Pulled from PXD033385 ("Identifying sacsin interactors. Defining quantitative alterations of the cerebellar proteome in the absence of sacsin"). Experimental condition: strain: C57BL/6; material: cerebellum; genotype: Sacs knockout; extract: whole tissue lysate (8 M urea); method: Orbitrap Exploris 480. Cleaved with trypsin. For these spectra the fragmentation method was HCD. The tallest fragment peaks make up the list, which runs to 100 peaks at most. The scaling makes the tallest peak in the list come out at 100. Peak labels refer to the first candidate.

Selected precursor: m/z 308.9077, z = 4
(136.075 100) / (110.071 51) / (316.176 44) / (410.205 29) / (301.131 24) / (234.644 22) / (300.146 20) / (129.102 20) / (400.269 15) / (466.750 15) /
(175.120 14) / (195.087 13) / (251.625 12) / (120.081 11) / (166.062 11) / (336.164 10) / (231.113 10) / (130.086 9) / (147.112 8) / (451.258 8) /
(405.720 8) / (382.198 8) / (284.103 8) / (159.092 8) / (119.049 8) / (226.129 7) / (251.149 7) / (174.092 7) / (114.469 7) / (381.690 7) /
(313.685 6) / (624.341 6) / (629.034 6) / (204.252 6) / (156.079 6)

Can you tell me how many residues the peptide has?
It has 9 residues.

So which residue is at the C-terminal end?
Residue: arginine (R).

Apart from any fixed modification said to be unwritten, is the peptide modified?
Nope.

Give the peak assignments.
175.120: y1+ +R; 234.644: y3++ +HR; 316.176: y4++ +Y; 410.205: y6++ +GM; 466.750: y7++ +L; 301.131: b2+ +YH; 451.258: y3-NH3+; 226.129: y3-NH3++; 251.149: internal HL; 110.071: imm H; 136.075: imm Y

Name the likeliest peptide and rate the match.
YHLGMYHRR
Est. probability: 99%

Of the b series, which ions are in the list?
b2.